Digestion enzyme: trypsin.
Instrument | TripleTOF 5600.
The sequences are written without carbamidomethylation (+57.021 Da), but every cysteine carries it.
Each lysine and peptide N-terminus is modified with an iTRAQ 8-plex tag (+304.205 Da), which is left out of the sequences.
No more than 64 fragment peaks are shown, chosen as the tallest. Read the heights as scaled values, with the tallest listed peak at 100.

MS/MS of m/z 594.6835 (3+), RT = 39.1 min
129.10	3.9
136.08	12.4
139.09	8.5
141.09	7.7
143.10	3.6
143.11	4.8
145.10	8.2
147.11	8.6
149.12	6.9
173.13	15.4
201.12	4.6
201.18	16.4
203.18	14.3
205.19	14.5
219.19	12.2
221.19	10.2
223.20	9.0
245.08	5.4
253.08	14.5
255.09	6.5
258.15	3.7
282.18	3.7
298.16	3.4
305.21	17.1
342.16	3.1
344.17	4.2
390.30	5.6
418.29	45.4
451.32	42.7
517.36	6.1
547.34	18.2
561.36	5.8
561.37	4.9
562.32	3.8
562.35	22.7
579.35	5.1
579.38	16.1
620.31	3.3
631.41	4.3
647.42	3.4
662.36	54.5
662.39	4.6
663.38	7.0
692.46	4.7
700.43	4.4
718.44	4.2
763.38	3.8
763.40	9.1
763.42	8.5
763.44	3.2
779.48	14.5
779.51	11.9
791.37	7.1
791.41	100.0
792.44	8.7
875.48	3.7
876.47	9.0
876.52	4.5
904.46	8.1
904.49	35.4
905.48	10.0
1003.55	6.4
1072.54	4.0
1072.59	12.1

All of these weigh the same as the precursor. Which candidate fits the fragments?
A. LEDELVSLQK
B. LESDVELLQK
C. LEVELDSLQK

Candidate A: LEDELVSLQK. Count of matched b and y ions: 9 for A, 5 for B and 7 for C.

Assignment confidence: high, 99%
Marked peaks:
b4 791.41
b3 662.36
b1 418.29
y1 451.32
b5 904.49
y2-17 562.35
b2 547.34
y2 579.38
int. SL-28 173.13
b7-18 1072.59
b6 1003.55
a1 390.30
int. ED 245.08
y2-18 561.37
y3 692.46
int. SL 201.12